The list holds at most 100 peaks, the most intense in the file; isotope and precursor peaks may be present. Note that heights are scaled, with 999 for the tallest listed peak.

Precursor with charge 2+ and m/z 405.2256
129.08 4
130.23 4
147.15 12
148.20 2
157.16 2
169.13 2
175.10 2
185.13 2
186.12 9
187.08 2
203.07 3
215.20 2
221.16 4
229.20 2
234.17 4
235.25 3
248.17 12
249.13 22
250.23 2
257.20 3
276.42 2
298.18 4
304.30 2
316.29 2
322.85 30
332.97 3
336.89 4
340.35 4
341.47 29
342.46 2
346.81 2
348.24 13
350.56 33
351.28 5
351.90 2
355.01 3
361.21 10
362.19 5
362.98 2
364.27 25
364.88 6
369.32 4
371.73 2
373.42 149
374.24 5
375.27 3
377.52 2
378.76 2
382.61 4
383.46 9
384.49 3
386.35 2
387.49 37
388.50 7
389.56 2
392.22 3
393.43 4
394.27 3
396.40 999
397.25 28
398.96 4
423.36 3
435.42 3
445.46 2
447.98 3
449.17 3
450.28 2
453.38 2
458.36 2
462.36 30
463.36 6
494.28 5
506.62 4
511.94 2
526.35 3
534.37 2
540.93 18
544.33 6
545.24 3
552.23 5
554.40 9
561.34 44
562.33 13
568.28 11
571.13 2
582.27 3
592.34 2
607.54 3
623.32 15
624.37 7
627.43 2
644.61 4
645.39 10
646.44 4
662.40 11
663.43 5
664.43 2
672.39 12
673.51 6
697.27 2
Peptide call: M[Oxidation]TVTLTK [confident, 99%]
PTMs: oxidation on M1
Molecular formula: C34H64N8O12S
Calculated mass: 808.4364 Da
Error: +0.3 ppm
Share of listed intensity explained: 62%
Precursor neutral mass: 808.437 Da
Order taken from the database: M1-T2, T4-K7
Marked peaks:
p-H2O 2+	396.40
y5	561.34
y6-H2O 2+	322.85
y4	462.36
b2	249.13
y4 isotope	463.36

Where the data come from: The study's record names Bathymodiolus thermophilus and Bathymodiolus azoricus. Conditions of this sample: material: gill tissue. Protein cleavage by trypsin. Low-resolution MS/MS; allow 0.5 m/z on fragment masses.